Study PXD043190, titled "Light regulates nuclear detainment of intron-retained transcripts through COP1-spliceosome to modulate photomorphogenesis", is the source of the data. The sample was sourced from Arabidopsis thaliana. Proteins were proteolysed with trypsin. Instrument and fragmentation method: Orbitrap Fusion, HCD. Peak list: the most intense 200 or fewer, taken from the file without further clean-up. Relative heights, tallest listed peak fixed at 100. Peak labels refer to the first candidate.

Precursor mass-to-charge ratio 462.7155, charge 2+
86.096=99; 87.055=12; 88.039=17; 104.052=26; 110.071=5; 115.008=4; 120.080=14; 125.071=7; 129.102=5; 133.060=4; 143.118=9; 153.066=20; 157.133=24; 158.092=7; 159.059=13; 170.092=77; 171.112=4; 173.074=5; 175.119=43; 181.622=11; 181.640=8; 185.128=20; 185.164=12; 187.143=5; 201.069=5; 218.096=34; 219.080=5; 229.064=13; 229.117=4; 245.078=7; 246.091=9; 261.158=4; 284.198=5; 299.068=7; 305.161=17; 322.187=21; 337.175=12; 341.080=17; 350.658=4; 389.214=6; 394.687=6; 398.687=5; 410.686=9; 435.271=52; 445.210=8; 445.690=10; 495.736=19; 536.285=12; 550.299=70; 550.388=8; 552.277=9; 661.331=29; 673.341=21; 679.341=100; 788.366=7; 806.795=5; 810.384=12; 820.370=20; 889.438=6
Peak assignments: y1 +R = 175.119, y2 +F = 322.187, y3 +I = 435.271, y4 +D = 550.299, y5 +E = 679.341, y6 +M = 810.384, b2 +NM = 246.091, y1-NH3 = 158.092, y2-NH3 = 305.161, y5-H2O = 661.331, b2-NH3 = 229.064, a1 = 87.055, a2 = 218.096, internal DI = 229.117, internal ED = 245.078, internal IF = 261.158, Imm-L/I = 86.096, Imm-D = 88.039, Imm-M = 104.052, Imm-F = 120.080
Putative peptide: NMEDIFR [almost certain, 99%]
Elemental formula: C39H61N11O13S; Calculated mass: 923.4171 Da; Backbone bonds with an ion: 6 of 6; Specificity: one end was not made by the enzyme